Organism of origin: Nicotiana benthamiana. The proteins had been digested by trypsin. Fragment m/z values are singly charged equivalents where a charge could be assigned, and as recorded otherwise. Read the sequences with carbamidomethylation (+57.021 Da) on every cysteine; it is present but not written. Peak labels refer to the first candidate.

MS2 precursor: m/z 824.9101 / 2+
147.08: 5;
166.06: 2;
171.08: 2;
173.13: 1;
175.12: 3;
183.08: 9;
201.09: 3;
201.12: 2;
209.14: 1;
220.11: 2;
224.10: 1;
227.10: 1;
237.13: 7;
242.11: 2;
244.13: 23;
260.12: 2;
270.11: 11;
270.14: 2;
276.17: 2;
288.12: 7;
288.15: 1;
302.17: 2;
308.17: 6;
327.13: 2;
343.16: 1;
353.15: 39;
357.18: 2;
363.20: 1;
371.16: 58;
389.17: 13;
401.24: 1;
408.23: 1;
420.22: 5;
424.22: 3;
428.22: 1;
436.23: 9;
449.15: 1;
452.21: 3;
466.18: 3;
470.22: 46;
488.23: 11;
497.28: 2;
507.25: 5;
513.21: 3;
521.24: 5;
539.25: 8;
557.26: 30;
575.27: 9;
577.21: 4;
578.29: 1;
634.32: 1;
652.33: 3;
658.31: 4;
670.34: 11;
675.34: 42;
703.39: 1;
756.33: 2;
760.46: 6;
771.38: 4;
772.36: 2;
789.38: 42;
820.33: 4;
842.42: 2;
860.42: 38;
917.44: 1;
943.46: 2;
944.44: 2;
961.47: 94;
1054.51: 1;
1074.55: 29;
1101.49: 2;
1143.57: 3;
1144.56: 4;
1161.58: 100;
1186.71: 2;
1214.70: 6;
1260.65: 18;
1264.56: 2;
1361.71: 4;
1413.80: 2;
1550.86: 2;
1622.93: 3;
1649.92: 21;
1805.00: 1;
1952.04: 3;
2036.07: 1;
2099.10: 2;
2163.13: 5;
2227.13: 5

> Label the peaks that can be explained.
[(175.12, "y1"), (276.17, "y2"), (363.20, "y3"), (420.22, "y4"), (507.25, "y5"), (578.29, "y6"), (675.34, "y7"), (961.47, "y10"), (1074.55, "y11"), (1161.58, "y12"), (1260.65, "y13"), (1361.71, "y14"), (201.09, "b2"), (288.12, "b3"), (389.17, "b4"), (488.23, "b5"), (575.27, "b6"), (658.31, "y7-NH3"), (772.36, "y8-NH3"), (943.46, "y10-H2O"), (944.44, "y10-NH3"), (1143.57, "y12-H2O"), (1144.56, "y12-NH3"), (183.08, "b2-H2O"), (270.11, "b3-H2O"), (371.16, "b4-H2O"), (470.22, "b5-H2O"), (557.26, "b6-H2O"), (670.34, "b7-H2O"), (771.38, "b8-H2O"), (842.42, "b9-H2O"), (260.12, "a3"), (173.13, "int. TV-CO"), (201.12, "int. TV"), (270.14, "int. STV-H2O"), (288.15, "int. STV"), (302.17, "int. SIT"), (401.24, "int. TVSI")]

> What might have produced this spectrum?
[+42.0106]-SASTVSITANPASGSTR
Estimated confidence: 0.99
Next best: none

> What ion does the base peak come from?
The ion observed at m/z 1161.58 is y12. It represents the last 12 residues (SITANPASGSTR), charge 1+.